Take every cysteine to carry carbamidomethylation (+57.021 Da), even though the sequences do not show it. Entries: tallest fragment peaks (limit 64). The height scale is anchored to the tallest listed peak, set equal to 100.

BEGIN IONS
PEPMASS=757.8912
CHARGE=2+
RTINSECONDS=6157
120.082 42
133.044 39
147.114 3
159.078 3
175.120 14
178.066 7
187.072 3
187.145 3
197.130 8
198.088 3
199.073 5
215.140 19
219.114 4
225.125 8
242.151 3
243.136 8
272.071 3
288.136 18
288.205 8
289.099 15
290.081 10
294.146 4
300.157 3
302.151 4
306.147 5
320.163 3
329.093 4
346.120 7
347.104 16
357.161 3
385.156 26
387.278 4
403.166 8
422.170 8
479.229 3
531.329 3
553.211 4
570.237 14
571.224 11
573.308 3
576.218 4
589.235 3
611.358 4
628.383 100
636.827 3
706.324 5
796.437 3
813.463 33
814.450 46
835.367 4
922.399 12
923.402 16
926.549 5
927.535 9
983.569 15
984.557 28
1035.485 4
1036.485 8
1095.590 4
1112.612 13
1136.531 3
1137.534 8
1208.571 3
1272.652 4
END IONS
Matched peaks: 175.120 y1+ +R | 288.205 y2+ +L | 387.278 y3+ +V | 531.329 y5+ +GS | 628.383 y6+ +P | 814.450 y8+ +GQ[Deamidated] | 927.535 y9+ +L | 984.557 y10+ +G | 1112.612 y11+ +Q | 1272.652 y12+ +C | 636.827 y12++ | 243.136 b2+ +EL | 403.166 b3+ +C | 611.358 y6-NH3+ | 796.437 y8-H2O+ | 1095.590 y11-NH3+ | 225.125 b2-H2O+ | 385.156 b3-H2O+ | 570.237 b5-H2O+ | 571.224 b5-NH3+ | 215.140 a2+ | 159.078 internal GQ[Deamidated]-CO | 187.072 internal GQ[Deamidated] | 289.099 internal CQ | 300.157 internal LGQ[Deamidated] | 346.120 internal CQG | 133.044 imm C(cam)
Likeliest peptide: ELCQGLGQ[Deamidated]PGSVLR (leaning); or ELCQ[Deamidated]GLGQPGSVLR (doubtful)
Source protein: Ribonuclease inhibitor (RNH1, P13489) | Organism: Homo sapiens

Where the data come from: The material is from Homo sapiens. Peptides were produced with trypsin as the protease. Acquired with HCD fragmentation.